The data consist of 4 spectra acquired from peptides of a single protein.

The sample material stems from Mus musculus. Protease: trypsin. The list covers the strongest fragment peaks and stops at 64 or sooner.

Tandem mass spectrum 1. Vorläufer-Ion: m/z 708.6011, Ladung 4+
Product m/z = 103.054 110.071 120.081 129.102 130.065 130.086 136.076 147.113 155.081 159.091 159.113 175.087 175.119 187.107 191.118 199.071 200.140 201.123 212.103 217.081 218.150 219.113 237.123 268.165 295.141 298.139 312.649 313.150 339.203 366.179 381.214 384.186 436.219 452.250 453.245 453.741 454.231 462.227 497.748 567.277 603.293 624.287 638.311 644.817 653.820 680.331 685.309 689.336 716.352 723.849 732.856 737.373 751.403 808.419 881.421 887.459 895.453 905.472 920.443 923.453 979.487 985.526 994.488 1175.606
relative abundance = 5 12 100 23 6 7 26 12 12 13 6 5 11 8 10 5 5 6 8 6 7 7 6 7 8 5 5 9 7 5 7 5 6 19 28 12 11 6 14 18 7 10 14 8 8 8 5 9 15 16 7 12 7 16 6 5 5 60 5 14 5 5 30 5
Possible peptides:
#1 HYSHVLWAPNTASVDTFPGLAN(+0.98)AYAK - very high
Matched peaks: 147.11 -> y1; 218.15 -> y2; 381.21 -> y3; 452.25 -> y4; 567.28 -> y5; 638.31 -> y6; 751.40 -> y7; 808.42 -> y8; 905.47 -> y9; 453.25 -> y9^2; 624.29 -> b5; 312.65 -> b5^2; 737.37 -> b6; 923.45 -> b7; 462.23 -> b7^2; 994.49 -> b8; 497.75 -> b8^2; 603.29 -> b10^2; 653.82 -> b11^2; 436.22 -> b11^3; 689.34 -> b12^2; 732.86 -> b13^2; 129.10 -> y1-H2O; 130.09 -> y1-NH3; 200.14 -> y2-H2O; 201.12 -> y2-NH3; 644.82 -> b11-H2O^2; 680.33 -> b12-H2O^2; 723.85 -> b13-H2O^2; 881.42 -> b16-H2O^2; 895.45 -> a7; 155.08 -> int PG; 159.11 -> int SV-CO; 187.11 -> int SV; 199.07 -> int DT-H2O; 212.10 -> int PN; 217.08 -> int DT; 268.17 -> int PGL; 295.14 -> int PNT-H2O; 313.15 -> int PNT; 339.20 -> int PGLA; 384.19 -> int APNT; 454.23 -> int PGLAN(+0.98); 110.07 -> imm. H; 120.08 -> imm. F; 136.08 -> imm. Y; 159.09 -> imm. W

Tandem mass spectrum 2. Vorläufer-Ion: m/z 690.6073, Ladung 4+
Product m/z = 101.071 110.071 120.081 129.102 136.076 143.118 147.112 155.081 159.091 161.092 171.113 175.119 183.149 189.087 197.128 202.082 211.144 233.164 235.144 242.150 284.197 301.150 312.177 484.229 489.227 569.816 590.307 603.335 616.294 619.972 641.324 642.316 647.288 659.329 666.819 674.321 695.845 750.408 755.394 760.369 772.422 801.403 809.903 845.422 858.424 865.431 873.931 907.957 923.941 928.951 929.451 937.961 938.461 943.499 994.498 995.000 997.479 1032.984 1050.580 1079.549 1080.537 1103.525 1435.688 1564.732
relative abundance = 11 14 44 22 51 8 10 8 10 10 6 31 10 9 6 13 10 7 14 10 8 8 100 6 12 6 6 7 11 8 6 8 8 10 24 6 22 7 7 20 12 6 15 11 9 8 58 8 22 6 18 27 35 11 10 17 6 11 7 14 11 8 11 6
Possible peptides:
#1 TSSNVLGIIQGAVEPDRYVIYGN(+0.98)HR - very high
Matched peaks: 175.12 -> y1; 312.18 -> y2; 484.23 -> y4; 647.29 -> y5; 760.37 -> y6; 695.85 -> y11^2; 809.90 -> y13^2; 845.42 -> y14^2; 873.93 -> y15^2; 937.96 -> y16^2; 994.50 -> y17^2; 1079.55 -> y19^2; 189.09 -> b2; 489.23 -> b5; 659.33 -> b7; 772.42 -> b8; 865.43 -> y15-NH3^2; 928.95 -> y16-H2O^2; 929.45 -> y16-NH3^2; 641.32 -> b7-H2O; 642.32 -> b7-NH3; 755.39 -> b8-NH3; 161.09 -> a2; 143.12 -> int LG-CO; 171.11 -> int LG; 202.08 -> int SN; 242.15 -> int IQ; 284.20 -> int LGI; 301.15 -> int SNV; 101.07 -> imm. Q; 110.07 -> imm. H; 136.08 -> imm. Y; 938.46 -> y16^2 iso1; 995.00 -> y17^2 iso1

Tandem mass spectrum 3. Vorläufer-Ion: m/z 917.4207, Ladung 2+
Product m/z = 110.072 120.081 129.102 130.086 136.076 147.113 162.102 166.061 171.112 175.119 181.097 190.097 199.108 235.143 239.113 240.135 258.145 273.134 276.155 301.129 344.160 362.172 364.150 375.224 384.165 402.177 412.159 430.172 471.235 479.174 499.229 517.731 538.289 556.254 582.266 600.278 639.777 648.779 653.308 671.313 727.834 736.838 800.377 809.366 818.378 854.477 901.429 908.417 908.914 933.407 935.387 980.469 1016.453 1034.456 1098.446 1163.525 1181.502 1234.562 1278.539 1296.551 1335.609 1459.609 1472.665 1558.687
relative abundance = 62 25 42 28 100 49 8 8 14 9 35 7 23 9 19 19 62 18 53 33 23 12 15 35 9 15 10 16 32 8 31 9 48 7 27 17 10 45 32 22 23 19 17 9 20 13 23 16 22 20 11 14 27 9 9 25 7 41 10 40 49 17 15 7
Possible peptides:
#1 PTYHTAFDTFDYVEK - very high
Matched peaks: 147.11 -> y1; 276.16 -> y2; 375.22 -> y3; 538.29 -> y4; 653.31 -> y5; 800.38 -> y6; 901.43 -> y7; 1016.45 -> y8; 1163.53 -> y9; 582.27 -> y9^2; 1234.56 -> y10; 1335.61 -> y11; 1472.67 -> y12; 736.84 -> y12^2; 199.11 -> b2; 362.17 -> b3; 499.23 -> b4; 600.28 -> b5; 671.31 -> b6; 818.38 -> b7; 933.41 -> b8; 1034.46 -> b9; 517.73 -> b9^2; 1296.55 -> b11; 648.78 -> b11^2; 1459.61 -> b12; 1558.69 -> b13; 129.10 -> y1-H2O; 130.09 -> y1-NH3; 258.15 -> y2-H2O; 727.83 -> y12-H2O^2; 809.37 -> y13-H2O^2; 181.10 -> b2-H2O; 344.16 -> b3-H2O; 1278.54 -> b11-H2O; 639.78 -> b11-H2O^2; 171.11 -> a2; 471.24 -> a4; 908.42 -> precursor-H2O^2; 908.91 -> precursor-NH3^2; 239.11 -> int HT; 273.13 -> int YH-CO; 301.13 -> int YH; 364.15 -> int FDT; 384.17 -> int TYH-H2O; 402.18 -> int TYH; 479.17 -> int DTFD; 110.07 -> imm. H; 120.08 -> imm. F; 136.08 -> imm. Y

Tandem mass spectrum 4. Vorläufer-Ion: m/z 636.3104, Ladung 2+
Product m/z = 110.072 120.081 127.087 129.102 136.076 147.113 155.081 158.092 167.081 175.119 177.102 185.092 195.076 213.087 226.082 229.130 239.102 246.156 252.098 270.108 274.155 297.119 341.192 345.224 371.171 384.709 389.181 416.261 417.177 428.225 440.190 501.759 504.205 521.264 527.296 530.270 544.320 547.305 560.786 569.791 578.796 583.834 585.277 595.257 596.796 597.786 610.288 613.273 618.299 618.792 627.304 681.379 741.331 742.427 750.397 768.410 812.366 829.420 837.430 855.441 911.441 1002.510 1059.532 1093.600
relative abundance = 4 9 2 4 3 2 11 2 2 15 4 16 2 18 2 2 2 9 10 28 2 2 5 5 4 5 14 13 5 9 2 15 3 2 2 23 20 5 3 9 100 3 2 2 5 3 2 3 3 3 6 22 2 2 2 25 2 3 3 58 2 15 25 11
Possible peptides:
#1 DPGFSSHQAVAR - very high
Matched peaks: 175.12 -> y1; 246.16 -> y2; 345.22 -> y3; 416.26 -> y4; 544.32 -> y5; 681.38 -> y6; 341.19 -> y6^2; 768.41 -> y7; 384.71 -> y7^2; 855.44 -> y8; 428.23 -> y8^2; 1002.51 -> y9; 501.76 -> y9^2; 1059.53 -> y10; 530.27 -> y10^2; 578.80 -> y11^2; 213.09 -> b2; 270.11 -> b3; 417.18 -> b4; 504.21 -> b5; 158.09 -> y1-NH3; 229.13 -> y2-NH3; 527.30 -> y5-NH3; 750.40 -> y7-H2O; 837.43 -> y8-H2O; 521.26 -> y10-H2O^2; 569.79 -> y11-H2O^2; 195.08 -> b2-H2O; 252.10 -> b3-H2O; 185.09 -> a2; 389.18 -> a4; 627.30 -> precursor-H2O^2; 127.09 -> int PG-CO; 155.08 -> int PG; 440.19 -> int SSHQ; 613.27 -> int PGFSSH; 110.07 -> imm. H; 120.08 -> imm. F

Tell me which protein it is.
Aminopeptidase NAALADL1 (Naaladl1, Q7M758).

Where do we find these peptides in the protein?
TSSNVLGIIQGAVEPDRYVIYGNHR (350-374), PTYHTAFDTFDYVEK (547-561), DPGFSSHQAVAR (564-575), HYSHVLWAPNTASVDTFPGLANAYAK (682-707).

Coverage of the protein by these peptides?
Residues covered: 78; residues in the protein: 745; coverage: 10%.